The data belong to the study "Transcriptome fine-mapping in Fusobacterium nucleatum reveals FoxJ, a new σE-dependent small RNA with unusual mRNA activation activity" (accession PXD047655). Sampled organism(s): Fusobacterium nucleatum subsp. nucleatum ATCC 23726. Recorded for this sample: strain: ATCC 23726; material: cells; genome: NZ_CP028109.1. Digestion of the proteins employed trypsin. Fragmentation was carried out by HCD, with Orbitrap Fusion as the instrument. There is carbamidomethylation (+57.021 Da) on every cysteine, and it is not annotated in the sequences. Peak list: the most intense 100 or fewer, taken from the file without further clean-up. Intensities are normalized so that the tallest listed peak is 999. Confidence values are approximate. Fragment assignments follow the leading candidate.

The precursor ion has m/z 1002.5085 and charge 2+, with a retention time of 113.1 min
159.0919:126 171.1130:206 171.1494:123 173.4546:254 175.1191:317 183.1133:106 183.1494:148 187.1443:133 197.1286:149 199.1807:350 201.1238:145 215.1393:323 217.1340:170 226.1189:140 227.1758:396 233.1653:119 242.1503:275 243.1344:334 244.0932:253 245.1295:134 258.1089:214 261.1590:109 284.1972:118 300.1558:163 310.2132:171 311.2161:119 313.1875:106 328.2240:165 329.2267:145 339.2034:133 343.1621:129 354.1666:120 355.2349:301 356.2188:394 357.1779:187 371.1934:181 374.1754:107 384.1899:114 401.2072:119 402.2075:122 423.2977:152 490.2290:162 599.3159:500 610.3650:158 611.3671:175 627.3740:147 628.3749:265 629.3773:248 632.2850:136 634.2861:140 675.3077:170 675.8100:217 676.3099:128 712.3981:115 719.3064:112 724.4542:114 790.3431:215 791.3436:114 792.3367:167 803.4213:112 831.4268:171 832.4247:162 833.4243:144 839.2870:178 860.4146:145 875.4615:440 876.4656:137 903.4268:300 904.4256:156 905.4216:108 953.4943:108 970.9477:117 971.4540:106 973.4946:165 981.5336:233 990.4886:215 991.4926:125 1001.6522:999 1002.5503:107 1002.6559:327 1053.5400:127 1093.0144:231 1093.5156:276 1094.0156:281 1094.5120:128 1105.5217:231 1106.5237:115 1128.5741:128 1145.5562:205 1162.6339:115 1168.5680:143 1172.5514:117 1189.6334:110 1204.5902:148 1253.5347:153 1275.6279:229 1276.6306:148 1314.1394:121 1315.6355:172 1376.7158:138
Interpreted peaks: 175.12 y1, 199.18 a2, 227.18 b2, 300.16 int(EAV), 328.22 a3, 356.22 b3, 374.18 int(ELM), 384.19 y3-NH3, 599.32 y5, 712.40 y6, 875.46 y7, 876.47 y7 isotope, 990.49 y8, 991.49 y8 isotope, 1105.52 y9, 1106.52 y9 isotope, 1204.59 y10, 1275.63 y11, 1276.63 y11 isotope
Putative IDs:
- ILELMEAVDN[Deamidated]YIPTPER	99%
Modifications: deamidation on N10; Monoisotopic mass: 2002.9921 Da; Mass error: +5.1 ppm; Explained intensity: 24%; Bonds covered: 10 of 16; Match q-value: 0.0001; Protein: Elongation factor Tu (tuf, Q8R603); Species: Fusobacterium nucleatum